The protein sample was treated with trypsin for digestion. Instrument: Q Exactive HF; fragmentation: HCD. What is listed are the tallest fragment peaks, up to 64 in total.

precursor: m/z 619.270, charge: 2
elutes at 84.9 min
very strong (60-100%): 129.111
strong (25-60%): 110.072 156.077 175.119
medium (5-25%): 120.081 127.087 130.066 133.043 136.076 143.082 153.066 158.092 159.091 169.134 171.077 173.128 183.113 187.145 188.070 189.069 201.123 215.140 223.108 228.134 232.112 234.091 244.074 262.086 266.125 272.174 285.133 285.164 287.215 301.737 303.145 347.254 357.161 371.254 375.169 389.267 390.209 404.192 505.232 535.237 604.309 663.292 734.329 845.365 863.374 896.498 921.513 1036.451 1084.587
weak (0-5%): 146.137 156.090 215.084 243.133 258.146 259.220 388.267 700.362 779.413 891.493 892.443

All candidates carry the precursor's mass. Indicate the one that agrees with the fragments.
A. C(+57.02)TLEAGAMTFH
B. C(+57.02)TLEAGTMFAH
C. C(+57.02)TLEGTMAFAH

C(+57.02)TLEAGAMTFH, choice A. For the b and y ions, the match counts are 9 for A, 7 for B and 5 for C.

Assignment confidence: near certain
Fragment matches: 156.077: y1 | 303.145: y2 | 404.192: y3 | 535.237: y4 | 663.292: y6 | 734.329: y7 | 863.374: y8 | 262.086: b2 | 375.169: b3 | 285.133: y2-18 | 845.365: y8-18 | 244.074: b2-18 | 357.161: b3-18 | 133.043: a1 | 234.091: a2 | 110.072: immonium H | 120.081: immonium F